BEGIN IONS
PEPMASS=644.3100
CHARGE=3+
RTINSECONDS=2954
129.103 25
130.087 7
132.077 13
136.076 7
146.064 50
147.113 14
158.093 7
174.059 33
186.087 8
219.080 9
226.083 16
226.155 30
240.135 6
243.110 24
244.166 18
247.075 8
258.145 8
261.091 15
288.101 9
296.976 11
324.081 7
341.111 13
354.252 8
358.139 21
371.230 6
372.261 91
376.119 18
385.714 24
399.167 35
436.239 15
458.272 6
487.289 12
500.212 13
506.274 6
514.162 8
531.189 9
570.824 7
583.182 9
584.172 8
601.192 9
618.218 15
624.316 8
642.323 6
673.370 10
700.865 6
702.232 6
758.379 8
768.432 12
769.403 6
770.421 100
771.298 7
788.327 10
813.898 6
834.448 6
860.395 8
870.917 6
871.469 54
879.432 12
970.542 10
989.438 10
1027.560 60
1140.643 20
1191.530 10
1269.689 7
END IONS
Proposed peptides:
1. (ac)-MNQDMEIGVTPWDPKK: 99%
Elemental formula: C84H131N21O27S2 | Share of listed intensity explained: 78% | From protein: G protein-activated inward rectifier potassium channel 4 (KCNJ5, P48544) | Taxon: Homo sapiens | Order taken from the database: P14-K15
Fragment annotation: 147.113 y1 +K | 372.261 y3 +PK | 487.289 y4 +D | 673.370 y5 +W | 770.421 y6 +P | 385.714 y6(2+) | 871.469 y7 +T | 436.239 y7(2+) | 970.542 y8 +V | 1027.560 y9 +G | 1140.643 y10 +I | 570.824 y10(2+) | 1269.689 y11 +E | 700.865 y12(2+) +M | 758.379 y13(2+) +D | 879.432 y15(2+) +NQ | 174.059 b1 +(ac)-M | 288.101 b2 +N | 531.189 b4 +QD | 129.103 y1-18 | 130.087 y1-17 | 354.252 y3-18 | 813.898 y14-17(2+) | 870.917 y15-17(2+) | 514.162 b4-17 | 146.064 a1 | 219.080 DM-28 internal | 226.155 PK internal | 240.135 GVT-18 internal | 243.110 NQ internal | 247.075 DM internal | 258.145 GVT internal | 261.091 ME internal | 358.139 NQD internal | 371.230 IGVT internal | 376.119 DME internal | 399.167 PWD internal | 500.212 TPWD internal | 624.316 PWDPK internal

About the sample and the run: Sample from Homo sapiens. How were the ions fragmented? By HCD.